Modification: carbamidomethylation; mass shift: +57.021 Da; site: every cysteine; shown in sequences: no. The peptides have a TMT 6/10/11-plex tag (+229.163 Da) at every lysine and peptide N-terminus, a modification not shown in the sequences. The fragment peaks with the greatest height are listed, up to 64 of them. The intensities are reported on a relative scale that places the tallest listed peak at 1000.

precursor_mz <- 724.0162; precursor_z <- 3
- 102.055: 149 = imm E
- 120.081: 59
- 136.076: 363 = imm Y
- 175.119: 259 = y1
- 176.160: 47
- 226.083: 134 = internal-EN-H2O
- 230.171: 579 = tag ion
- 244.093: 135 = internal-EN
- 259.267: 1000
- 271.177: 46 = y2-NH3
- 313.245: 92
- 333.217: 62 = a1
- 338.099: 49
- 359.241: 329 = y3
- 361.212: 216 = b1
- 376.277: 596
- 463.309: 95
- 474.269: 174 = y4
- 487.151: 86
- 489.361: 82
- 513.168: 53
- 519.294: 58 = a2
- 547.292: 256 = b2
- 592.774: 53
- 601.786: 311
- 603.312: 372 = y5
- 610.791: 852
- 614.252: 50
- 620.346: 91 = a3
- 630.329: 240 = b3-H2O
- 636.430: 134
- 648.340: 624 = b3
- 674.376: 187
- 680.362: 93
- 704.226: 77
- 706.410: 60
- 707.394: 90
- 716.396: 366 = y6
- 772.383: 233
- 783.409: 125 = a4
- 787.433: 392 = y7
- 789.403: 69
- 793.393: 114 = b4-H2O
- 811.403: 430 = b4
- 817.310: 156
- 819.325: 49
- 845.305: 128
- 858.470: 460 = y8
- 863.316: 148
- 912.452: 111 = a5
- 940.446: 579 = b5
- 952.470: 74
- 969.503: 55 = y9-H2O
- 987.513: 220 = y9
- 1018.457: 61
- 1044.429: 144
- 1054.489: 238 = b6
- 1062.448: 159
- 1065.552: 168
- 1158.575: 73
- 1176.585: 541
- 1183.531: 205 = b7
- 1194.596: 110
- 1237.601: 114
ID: MWTYENEEAAIEDALR
Chance of being right: 0.99
Lower-ranked matches: n/a
Monoisotopic mass: 2169.0251 Da
Cleavages seen: 14 of 15
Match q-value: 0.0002
From protein: Leucine dehydrogenase (yqiT, P54531)
Taxon: Bacillus subtilis
Measured neutral mass: 2169.027 Da
Order not shown by the fragments: A14-L15

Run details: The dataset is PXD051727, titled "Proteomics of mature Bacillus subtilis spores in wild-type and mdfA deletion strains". The sample is from Bacillus subtilis PY79. Digestion enzyme: trypsin. Tandem mass spectra were obtained on Orbitrap Fusion.